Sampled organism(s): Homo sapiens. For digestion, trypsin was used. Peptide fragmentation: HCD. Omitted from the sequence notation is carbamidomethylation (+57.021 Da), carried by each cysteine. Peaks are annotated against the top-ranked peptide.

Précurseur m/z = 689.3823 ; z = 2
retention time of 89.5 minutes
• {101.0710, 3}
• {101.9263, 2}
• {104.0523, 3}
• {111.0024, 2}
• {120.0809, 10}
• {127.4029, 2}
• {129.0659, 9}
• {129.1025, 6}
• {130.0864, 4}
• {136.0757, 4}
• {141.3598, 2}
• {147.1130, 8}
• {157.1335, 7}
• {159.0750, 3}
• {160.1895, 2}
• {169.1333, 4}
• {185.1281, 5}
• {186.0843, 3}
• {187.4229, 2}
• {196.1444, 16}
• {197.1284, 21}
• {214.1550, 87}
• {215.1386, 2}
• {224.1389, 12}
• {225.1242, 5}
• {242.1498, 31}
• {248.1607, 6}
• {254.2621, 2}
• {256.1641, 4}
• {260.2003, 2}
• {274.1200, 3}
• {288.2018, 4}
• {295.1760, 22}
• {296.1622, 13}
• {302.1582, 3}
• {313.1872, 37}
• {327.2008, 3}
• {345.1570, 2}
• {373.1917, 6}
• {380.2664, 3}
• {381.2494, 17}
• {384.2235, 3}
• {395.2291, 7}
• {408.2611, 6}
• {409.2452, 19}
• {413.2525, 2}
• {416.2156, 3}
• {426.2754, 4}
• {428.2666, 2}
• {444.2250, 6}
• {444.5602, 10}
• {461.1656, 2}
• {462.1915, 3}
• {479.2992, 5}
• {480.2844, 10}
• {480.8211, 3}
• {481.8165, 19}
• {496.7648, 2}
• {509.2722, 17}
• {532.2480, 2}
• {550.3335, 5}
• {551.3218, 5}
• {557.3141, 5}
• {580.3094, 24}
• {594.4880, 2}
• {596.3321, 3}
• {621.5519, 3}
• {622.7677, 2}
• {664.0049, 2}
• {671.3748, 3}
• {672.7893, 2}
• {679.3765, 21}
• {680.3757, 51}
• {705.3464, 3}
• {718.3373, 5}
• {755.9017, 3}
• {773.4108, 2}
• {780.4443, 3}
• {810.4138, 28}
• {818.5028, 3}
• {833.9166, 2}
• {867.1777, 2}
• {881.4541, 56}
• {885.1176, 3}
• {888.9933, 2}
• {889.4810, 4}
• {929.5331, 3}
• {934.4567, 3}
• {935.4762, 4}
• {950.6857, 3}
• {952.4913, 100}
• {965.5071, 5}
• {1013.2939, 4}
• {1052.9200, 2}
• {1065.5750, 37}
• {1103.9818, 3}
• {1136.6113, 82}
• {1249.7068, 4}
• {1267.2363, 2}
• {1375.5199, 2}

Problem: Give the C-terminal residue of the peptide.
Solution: Lysine, symbol K.

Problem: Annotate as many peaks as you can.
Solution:
147.1130  y1
248.1607  y2
395.2291  y3
509.2722  y4
580.3094  y5
679.3765  y6
810.4138  y7
881.4541  y8
952.4913  y9
1065.5750  y10
1136.6113  y11
1249.7068  y12
242.1498  b2
313.1872  b3
426.2754  b4
129.1025  y1-H2O
130.0864  y1-NH3
224.1389  b2-H2O
225.1242  b2-NH3
295.1760  b3-H2O
296.1622  b3-NH3
408.2611  b4-H2O
409.2452  b4-NH3
479.2992  b5-H2O
480.2844  b5-NH3
550.3335  b6-H2O
551.3218  b6-NH3
780.4443  b8-H2O
101.0710  a1
214.1550  a2
680.3757  precursor-H2O++
157.1335  internal IA-CO
185.1281  internal IA
256.1641  internal AIA
274.1200  internal AAM
327.2008  internal AIAA
373.1917  internal AAMV
104.0523  imm M
120.0809  imm F

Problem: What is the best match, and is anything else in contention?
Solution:
- QIAIAAMVANFTK (prob. 99%)

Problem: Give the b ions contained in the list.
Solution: b2, b3 and b4.

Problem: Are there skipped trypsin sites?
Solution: None were missed.

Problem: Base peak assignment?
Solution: You are looking at y9 at m/z 952.4913, which corresponds to the last 9 residues (AAMVANFTK), charge 1+.